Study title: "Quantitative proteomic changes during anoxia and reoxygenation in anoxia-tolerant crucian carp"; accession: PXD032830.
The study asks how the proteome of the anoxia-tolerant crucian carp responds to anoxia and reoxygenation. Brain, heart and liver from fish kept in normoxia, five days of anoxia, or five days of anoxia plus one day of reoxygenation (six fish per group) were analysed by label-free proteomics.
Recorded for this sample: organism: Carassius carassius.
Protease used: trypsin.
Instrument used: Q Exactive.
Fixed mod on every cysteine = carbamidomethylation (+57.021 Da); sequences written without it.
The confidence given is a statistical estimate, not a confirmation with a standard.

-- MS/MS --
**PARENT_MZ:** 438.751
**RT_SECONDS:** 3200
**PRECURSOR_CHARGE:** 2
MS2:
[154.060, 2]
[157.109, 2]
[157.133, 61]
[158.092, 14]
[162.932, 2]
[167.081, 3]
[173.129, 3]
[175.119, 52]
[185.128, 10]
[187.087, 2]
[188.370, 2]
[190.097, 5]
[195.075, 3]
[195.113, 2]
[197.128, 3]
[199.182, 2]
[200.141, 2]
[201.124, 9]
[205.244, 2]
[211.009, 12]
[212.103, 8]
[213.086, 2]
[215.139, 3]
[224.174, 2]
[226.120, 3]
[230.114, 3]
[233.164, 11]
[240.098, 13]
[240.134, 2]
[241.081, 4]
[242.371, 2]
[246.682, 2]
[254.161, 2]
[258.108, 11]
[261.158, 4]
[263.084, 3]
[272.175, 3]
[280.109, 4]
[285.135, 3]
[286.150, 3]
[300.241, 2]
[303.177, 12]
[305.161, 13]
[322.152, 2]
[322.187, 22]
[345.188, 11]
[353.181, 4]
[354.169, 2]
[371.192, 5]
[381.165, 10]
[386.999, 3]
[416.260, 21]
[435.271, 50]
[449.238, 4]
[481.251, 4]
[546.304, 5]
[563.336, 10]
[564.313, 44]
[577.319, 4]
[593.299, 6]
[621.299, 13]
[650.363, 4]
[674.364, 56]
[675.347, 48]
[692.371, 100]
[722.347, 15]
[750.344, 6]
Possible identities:
1) AIQELFR - 0.85
2) AIQEIFR - 0.10
The sequence fits with Ile and with Leu.
Calculated monoisotopic mass: 875.4865 Da
Order not shown by the fragments: A1-I2
Annotation (best match): y5 = 692.371; a2 = 157.133; y5-H2O = 674.364; y1 = 175.119; y3 = 435.271; y5-NH3 = 675.347; y4 = 564.313; y2 = 322.187; y1-NH3 = 158.092; int(QE-H2O) = 240.098; y2-NH3 = 305.161; int(QE) = 258.108; int(LF-CO) = 233.164; b2 = 185.128; y4-H2O = 546.304; int(IQE) = 371.192; int(LF) = 261.158; int(IQE-H2O) = 353.181; int(QE-CO) = 230.114; y1-H2O = 157.109